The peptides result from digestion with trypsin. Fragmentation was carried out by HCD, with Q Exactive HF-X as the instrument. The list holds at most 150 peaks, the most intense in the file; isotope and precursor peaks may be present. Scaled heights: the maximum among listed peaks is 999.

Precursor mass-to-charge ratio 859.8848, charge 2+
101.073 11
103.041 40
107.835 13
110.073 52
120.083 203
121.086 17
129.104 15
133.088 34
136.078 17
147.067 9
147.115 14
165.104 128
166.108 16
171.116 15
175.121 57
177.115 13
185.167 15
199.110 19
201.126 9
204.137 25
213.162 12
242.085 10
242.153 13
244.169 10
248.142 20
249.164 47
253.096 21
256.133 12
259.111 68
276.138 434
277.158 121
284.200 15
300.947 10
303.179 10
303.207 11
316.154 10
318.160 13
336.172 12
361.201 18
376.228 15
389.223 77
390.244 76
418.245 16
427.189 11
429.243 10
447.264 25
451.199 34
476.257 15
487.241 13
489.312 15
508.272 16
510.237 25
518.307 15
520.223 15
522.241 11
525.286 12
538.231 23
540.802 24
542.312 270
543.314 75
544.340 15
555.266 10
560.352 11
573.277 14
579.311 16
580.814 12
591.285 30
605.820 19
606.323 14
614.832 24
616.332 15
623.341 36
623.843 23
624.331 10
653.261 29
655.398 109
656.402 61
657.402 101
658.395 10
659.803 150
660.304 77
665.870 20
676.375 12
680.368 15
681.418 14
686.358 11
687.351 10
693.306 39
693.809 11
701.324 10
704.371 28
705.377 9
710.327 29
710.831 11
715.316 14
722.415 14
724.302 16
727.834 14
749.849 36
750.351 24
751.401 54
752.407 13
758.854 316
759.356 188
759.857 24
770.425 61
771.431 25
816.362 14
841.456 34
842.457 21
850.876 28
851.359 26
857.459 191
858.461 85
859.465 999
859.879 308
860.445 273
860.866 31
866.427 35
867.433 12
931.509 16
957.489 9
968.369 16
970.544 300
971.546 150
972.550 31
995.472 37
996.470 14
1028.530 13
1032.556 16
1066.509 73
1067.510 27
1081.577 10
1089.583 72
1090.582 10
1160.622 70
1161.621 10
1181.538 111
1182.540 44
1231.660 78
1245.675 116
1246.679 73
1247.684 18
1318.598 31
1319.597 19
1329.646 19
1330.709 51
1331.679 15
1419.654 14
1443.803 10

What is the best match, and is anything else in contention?
SDPTHDAEDATAFWR
Reliability: 99%

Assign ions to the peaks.
175.121 y1, 361.201 y2, 508.272 y3, 579.311 y4, 751.401 y6, 866.427 y7, 995.472 y8, 1066.509 y9, 1181.538 y10, 1318.598 y11, 659.803 y11(2+), 1419.654 y12, 710.327 y12(2+), 758.854 y13(2+), 816.362 y14(2+), 538.231 b5, 653.261 b6, 724.302 b7, 968.369 b9, 701.324 y12-H2O(2+), 749.849 y13-H2O(2+), 520.223 b5-H2O, 510.237 a5, 850.876 p-H2O(2+), 318.160 int. PTH-H2O, 336.172 int. PTH, 451.199 int. DPTH, 522.241 int. PTHDA, 110.073 imm H, 120.083 imm F, 121.086 imm F M+1, 660.304 y11(2+) M+1, 710.831 y12(2+) M+1, 750.351 y13-H2O(2+) M+1, 752.407 y6 M+1, 759.356 y13(2+) M+1, 759.857 y13(2+) M+2, 867.433 y7 M+1, 996.470 y8 M+1, 1067.510 y9 M+1, 1182.540 y10 M+1, 1319.597 y11 M+1
Probably mixed in: LYIVAAGTSYHAGLVGK, charge 2, m/z 860.49; its peaks: 147.115 y1, 204.137 y2, 277.158 b2, 303.207 y3, 390.244 b3, 489.312 b4, 560.352 b5, 931.509 y9, 1032.556 y10, 1089.583 y11, 1160.622 y12, 1231.660 y13